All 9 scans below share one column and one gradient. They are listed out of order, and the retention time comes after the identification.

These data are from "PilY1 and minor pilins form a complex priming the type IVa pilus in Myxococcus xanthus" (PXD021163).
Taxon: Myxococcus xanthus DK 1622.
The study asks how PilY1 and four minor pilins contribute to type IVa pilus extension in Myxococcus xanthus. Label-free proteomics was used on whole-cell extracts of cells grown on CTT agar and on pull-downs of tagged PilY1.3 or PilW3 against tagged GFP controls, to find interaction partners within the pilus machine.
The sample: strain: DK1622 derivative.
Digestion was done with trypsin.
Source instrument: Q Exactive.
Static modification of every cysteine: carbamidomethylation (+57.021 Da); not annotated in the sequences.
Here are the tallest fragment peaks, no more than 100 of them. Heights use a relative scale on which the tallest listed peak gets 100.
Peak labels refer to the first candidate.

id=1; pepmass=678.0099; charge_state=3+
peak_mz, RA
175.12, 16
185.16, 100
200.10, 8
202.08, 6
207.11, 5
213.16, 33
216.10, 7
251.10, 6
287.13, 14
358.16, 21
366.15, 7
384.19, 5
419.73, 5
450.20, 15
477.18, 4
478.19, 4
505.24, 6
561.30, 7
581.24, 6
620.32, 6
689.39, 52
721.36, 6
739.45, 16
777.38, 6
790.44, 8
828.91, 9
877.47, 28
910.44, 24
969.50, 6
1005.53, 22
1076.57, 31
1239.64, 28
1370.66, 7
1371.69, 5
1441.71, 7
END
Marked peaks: 689.39 is y6+ | 790.44 is y7+ | 877.47 is y8+ | 1005.53 is y9+ | 1076.57 is y10+ | 1239.64 is y11+ | 620.32 is y11++ | 1370.66 is y12+ | 1441.71 is y13+ | 721.36 is y13++ | 828.91 is y15++ | 910.44 is y16++ | 213.16 is b2+ | 185.16 is a2+ | 200.10 is QA internal | 216.10 is SQ internal | 251.10 is YS internal | 287.13 is SQA internal | 366.15 is AMY internal | 450.20 is YSQA internal
Proposed peptide: VIYSQAMYAQSTPSTTRK 0.99
RT (min): 21.6

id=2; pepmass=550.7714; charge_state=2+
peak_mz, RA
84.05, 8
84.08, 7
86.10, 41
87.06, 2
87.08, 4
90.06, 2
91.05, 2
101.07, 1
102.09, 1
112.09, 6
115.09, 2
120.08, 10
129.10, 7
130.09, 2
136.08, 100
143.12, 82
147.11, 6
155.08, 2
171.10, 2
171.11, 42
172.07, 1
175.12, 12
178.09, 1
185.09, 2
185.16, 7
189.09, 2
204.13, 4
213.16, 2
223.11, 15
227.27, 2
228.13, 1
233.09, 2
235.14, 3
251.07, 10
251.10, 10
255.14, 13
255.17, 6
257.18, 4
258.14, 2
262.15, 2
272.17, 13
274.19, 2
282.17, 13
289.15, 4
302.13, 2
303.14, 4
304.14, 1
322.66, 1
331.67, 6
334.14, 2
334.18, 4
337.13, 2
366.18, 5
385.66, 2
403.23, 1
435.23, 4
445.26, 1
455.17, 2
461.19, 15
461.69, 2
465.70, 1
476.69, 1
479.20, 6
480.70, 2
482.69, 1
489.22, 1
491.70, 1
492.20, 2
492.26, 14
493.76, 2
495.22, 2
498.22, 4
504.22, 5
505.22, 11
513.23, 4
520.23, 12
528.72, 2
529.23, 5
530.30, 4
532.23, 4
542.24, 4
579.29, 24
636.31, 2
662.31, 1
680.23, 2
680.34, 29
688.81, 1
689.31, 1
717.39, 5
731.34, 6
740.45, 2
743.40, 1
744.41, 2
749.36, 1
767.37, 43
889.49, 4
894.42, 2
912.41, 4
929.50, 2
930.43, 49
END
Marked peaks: 175.12 is y1+ | 272.17 is y2+ | 435.23 is y3+ | 492.26 is y4+ | 579.29 is y5+ | 680.34 is y6+ | 767.37 is y7+ | 930.43 is y8+ | 171.11 is b2+ | 334.18 is b3+ | 255.14 is y2-NH3+ | 331.67 is y6-H2O++ | 749.36 is y7-H2O+ | 143.12 is a2+ | 189.09 is ST internal | 223.11 is YS-CO internal | 233.09 is YS-H2O internal | 251.10 is YS internal | 112.09 is immonium R-NH3 | 136.08 is immonium Y
Proposed peptide: AVYSTSGYPR 0.99
RT (min): 15.3

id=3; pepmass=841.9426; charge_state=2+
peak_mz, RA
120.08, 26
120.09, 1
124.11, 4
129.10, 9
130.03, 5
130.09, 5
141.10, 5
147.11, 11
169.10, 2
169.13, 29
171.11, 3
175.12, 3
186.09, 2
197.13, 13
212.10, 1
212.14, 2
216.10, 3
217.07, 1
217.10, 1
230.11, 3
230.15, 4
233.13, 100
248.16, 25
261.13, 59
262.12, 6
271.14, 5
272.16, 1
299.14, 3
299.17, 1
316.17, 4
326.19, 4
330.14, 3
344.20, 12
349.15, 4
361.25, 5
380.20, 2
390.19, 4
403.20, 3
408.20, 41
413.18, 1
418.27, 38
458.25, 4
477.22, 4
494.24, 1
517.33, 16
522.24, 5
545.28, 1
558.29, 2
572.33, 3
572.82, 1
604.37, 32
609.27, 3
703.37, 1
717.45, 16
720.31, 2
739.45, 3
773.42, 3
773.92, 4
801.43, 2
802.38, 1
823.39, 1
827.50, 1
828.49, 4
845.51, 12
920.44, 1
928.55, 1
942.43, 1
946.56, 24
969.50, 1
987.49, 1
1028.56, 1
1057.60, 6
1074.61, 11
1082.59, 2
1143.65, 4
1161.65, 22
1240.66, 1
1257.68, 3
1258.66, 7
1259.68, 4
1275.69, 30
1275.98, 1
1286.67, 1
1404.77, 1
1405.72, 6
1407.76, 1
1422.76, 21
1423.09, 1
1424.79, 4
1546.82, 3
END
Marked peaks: 147.11 is y1+ | 248.16 is y2+ | 361.25 is y3+ | 418.27 is y4+ | 517.33 is y5+ | 604.37 is y6+ | 717.45 is y7+ | 845.51 is y8+ | 946.56 is y9+ | 1074.61 is y10+ | 1161.65 is y11+ | 1275.69 is y12+ | 1422.76 is y13+ | 261.13 is b2+ | 408.20 is b3+ | 522.24 is b4+ | 609.27 is b5+ | 129.10 is y1-H2O+ | 130.09 is y1-NH3+ | 230.15 is y2-H2O+ | 827.50 is y8-H2O+ | 828.49 is y8-NH3+ | 928.55 is y9-H2O+ | 1057.60 is y10-NH3+ | 1143.65 is y11-H2O+ | 572.33 is y11-H2O++ | 572.82 is y11-NH3++ | 1257.68 is y12-H2O+ | 1258.66 is y12-NH3+ | 1405.72 is y13-NH3+ | 703.37 is y13-NH3++ | 197.13 is b2-CH4SO+ | 344.20 is b3-CH4SO+ | 390.19 is b3-H2O+ | 233.13 is a2+ | 380.20 is a3+ | 494.24 is a4+ | 171.11 is GL internal | 212.10 is QT-H2O internal | 216.10 is SQ internal | 230.11 is QT internal | 262.12 is FN internal | 272.16 is GLT internal | 330.14 is NSQ internal | 349.15 is FNS internal | 120.08 is immonium F
Proposed peptide: M(ox)LFNSQTQLSVGLTK 0.99
RT (min): 40.8

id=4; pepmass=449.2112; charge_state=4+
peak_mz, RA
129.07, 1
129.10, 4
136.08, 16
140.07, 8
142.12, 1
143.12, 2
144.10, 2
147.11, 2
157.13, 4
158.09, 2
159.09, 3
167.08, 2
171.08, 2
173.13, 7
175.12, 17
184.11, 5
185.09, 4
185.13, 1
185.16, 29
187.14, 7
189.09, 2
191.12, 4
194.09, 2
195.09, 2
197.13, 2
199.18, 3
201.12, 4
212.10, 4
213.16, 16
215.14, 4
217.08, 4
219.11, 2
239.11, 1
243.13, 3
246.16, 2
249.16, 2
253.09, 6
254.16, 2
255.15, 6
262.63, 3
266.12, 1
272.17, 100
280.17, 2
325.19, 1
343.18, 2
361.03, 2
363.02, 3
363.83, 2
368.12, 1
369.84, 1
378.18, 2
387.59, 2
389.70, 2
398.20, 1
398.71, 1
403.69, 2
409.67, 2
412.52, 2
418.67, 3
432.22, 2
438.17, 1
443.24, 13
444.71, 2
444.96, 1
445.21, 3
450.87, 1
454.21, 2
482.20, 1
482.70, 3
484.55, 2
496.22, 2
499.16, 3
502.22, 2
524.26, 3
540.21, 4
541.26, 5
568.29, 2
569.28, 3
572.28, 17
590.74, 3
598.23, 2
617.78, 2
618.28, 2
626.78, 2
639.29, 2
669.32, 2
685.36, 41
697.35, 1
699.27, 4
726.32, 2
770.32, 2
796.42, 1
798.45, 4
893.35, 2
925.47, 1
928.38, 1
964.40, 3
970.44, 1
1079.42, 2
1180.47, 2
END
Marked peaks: 175.12 is y1+ | 272.17 is y2+ | 524.26 is y4+ | 262.63 is y4++ | 639.29 is y5+ | 770.32 is y6+ | 970.44 is y8+ | 369.84 is y9+++ | 618.28 is y11++ | 412.52 is y11+++ | 450.87 is y12+++ | 726.32 is y13++ | 484.55 is y13+++ | 158.09 is y1-NH3+ | 254.16 is y2-H2O+ | 255.15 is y2-NH3+ | 212.10 is b2-H2O+ | 325.19 is b3-H2O+ | 541.26 is b5-H2O+ | 669.32 is b7-H2O+ | 403.69 is b8-H2O++ | 454.21 is b9-H2O++ | 626.78 is b12-H2O++ | 444.71 is precursor-H2O++++ | 444.96 is precursor-NH3++++ | 266.12 is AGH internal | 368.12 is DHD internal | 499.16 is MDHD internal | 445.21 is precursor-NH3++++ iso1
Proposed peptide: QTLTDAGHTVMDHDPR 0.99
RT (min): 17.5

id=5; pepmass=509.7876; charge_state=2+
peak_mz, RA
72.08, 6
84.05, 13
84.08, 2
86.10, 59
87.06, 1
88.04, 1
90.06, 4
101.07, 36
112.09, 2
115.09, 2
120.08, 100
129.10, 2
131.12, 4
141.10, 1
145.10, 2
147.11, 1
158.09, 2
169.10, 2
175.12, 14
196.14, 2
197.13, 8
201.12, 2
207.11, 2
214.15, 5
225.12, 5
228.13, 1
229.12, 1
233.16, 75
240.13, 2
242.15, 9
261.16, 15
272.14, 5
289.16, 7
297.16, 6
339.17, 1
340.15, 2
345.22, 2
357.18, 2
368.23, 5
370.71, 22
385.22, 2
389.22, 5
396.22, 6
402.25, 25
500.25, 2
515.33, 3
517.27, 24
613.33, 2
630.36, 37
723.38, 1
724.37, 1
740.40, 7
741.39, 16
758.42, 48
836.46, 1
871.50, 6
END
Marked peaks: 175.12 is y1+ | 289.16 is y2+ | 402.25 is y3+ | 517.27 is y4+ | 630.36 is y5+ | 758.42 is y6+ | 871.50 is y7+ | 261.16 is b2+ | 389.22 is b3+ | 158.09 is y1-NH3+ | 272.14 is y2-NH3+ | 385.22 is y3-NH3+ | 500.25 is y4-NH3+ | 613.33 is y5-NH3+ | 740.40 is y6-H2O+ | 741.39 is y6-NH3+ | 370.71 is y6-H2O++ | 233.16 is a2+ | 201.12 is LD-CO internal | 214.15 is LQ-CO internal | 228.13 is LN internal | 229.12 is LD internal | 242.15 is LQ internal | 357.18 is QLD internal | 84.05 is immonium Q-NH3 | 86.10 is immonium L/I | 87.06 is immonium N | 88.04 is immonium D | 101.07 is immonium Q | 112.09 is immonium R-NH3 | 120.08 is immonium F
Proposed peptide: FLQLDLNR 0.99
RT (min): 40.6

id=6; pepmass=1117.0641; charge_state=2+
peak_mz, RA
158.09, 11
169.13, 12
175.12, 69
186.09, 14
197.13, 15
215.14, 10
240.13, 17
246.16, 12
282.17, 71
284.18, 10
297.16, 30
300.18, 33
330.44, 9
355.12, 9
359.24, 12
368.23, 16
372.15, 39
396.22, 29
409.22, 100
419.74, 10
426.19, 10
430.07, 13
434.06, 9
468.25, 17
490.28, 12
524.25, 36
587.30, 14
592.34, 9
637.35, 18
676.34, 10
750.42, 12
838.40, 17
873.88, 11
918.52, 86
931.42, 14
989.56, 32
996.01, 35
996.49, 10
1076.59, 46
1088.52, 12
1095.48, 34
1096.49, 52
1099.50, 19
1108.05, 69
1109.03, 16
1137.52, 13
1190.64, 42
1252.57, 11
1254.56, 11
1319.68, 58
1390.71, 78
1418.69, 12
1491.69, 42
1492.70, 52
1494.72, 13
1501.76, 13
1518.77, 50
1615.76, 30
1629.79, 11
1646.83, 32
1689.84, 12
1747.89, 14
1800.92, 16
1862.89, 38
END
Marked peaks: 175.12 is y1+ | 246.16 is y2+ | 359.24 is y3+ | 490.28 is y4+ | 637.35 is y5+ | 750.42 is y6+ | 918.52 is y8+ | 989.56 is y9+ | 1076.59 is y10+ | 1190.64 is y11+ | 1319.68 is y12+ | 1390.71 is y13+ | 1518.77 is y14+ | 1646.83 is y15+ | 1747.89 is y16+ | 1862.89 is y17+ | 996.01 is y18++ | 587.30 is b5+ | 158.09 is y1-NH3+ | 1501.76 is y14-NH3+ | 1629.79 is y15-NH3+ | 468.25 is b4-H2O+ | 215.14 is a2+ | 1108.05 is precursor-H2O++ | 240.13 is APA internal
Proposed peptide: EIKDTQQAENSAPALFMLAR 0.99
RT (min): 48.0

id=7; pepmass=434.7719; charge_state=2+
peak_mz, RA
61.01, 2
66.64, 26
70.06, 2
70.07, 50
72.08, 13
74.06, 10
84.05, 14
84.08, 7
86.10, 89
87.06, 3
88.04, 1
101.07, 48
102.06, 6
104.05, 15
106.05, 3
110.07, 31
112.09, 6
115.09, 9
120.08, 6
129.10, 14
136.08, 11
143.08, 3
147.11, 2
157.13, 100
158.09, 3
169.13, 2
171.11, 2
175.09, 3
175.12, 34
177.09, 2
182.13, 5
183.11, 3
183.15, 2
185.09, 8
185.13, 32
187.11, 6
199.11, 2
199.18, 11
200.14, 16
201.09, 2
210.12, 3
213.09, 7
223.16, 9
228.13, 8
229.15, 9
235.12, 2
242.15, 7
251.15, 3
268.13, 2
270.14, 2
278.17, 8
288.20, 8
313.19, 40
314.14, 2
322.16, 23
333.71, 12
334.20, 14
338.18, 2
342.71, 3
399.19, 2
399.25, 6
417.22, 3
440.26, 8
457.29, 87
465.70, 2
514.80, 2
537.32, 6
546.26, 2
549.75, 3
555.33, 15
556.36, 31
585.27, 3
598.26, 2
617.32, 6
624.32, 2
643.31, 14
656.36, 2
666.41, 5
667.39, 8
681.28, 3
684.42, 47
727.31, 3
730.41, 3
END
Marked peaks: 175.12 is y1+ | 457.29 is y4+ | 229.15 is y4++ | 556.36 is y5+ | 684.42 is y6+ | 342.71 is y6++ | 399.25 is y7++ | 185.13 is b2+ | 313.19 is b3+ | 158.09 is y1-NH3+ | 440.26 is y4-NH3+ | 667.39 is y6-NH3+ | 334.20 is y6-NH3++ | 157.13 is a2+ | 200.14 is QV-CO internal | 228.13 is QV internal | 242.15 is IQ internal | 70.07 is immonium P | 72.08 is immonium V | 84.05 is immonium Q-NH3 | 84.08 is immonium K-NH3 | 86.10 is immonium L/I | 101.07 is immonium Q | 112.09 is immonium R-NH3
Proposed peptide: AIQVPGKR 0.99
RT (min): 9.1

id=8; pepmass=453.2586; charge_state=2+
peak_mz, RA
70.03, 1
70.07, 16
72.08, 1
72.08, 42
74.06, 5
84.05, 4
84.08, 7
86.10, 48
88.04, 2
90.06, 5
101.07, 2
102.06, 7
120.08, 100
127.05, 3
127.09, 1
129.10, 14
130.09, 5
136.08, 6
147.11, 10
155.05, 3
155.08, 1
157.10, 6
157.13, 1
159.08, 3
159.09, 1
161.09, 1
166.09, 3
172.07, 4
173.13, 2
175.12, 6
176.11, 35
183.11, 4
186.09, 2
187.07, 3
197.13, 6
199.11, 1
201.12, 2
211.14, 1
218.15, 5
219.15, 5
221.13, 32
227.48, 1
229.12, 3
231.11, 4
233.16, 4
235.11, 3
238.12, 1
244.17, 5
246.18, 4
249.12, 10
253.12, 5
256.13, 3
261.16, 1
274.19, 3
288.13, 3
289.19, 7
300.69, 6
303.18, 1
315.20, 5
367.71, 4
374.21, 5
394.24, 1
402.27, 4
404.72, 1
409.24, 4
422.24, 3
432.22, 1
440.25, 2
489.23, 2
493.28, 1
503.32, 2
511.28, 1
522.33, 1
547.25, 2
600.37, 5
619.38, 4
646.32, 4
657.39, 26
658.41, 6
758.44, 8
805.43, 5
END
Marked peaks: 147.11 is y1+ | 218.15 is y2+ | 289.19 is y3+ | 402.27 is y4+ | 503.32 is y5+ | 600.37 is y6+ | 300.69 is y6++ | 657.39 is y7+ | 758.44 is y8+ | 249.12 is b2+ | 129.10 is y1-H2O+ | 130.09 is y1-NH3+ | 201.12 is y2-NH3+ | 231.11 is b2-H2O+ | 288.13 is b3-H2O+ | 221.13 is a2+ | 127.09 is GP-CO internal | 155.08 is GP internal | 159.08 is TG internal | 199.11 is PT internal | 238.12 is TGP-H2O internal | 256.13 is TGP internal | 70.07 is immonium P | 74.06 is immonium T | 84.08 is immonium K-NH3 | 86.10 is immonium L/I | 120.08 is immonium F
Proposed peptide: FTGPTLAAK 0.99
RT (min): 22.1

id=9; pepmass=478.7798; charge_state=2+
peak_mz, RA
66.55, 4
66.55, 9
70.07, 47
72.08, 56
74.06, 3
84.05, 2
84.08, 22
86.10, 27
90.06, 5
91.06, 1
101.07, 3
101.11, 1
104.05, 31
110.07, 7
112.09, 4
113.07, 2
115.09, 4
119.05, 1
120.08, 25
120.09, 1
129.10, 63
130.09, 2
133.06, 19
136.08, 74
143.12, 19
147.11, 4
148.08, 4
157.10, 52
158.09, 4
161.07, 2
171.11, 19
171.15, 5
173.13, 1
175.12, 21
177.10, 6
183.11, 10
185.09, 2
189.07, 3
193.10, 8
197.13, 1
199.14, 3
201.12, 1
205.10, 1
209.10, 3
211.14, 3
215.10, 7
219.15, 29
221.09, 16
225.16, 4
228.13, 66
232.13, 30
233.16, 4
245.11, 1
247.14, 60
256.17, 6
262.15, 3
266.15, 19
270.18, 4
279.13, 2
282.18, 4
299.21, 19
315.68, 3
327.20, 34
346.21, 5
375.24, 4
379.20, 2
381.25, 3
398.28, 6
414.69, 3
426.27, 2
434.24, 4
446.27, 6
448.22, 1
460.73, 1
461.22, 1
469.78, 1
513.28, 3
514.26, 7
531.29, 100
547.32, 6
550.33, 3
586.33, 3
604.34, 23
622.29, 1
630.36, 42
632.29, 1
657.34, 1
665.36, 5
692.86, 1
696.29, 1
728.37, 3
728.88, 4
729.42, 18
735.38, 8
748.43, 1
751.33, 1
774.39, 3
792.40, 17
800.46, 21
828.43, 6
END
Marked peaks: 175.12 is y1+ | 434.24 is y4+ | 531.29 is y5+ | 266.15 is y5++ | 630.36 is y6+ | 315.68 is y6++ | 729.42 is y7+ | 800.46 is y8+ | 157.10 is b2+ | 228.13 is b3+ | 327.20 is b4+ | 426.27 is b5+ | 158.09 is y1-NH3+ | 513.28 is y5-H2O+ | 514.26 is y5-NH3+ | 129.10 is a2+ | 299.21 is a4+ | 398.28 is a5+ | 469.78 is precursor-H2O++ | 143.12 is VA-CO internal | 171.11 is VA internal | 171.15 is VV-CO internal | 185.09 is PS internal | 197.13 is VP internal | 199.14 is VV internal | 270.18 is VAV internal | 70.07 is immonium P | 72.08 is immonium V | 74.06 is immonium T | 112.09 is immonium R-NH3
Proposed peptide: GVAVVPSATR 0.99
RT (min): 17.5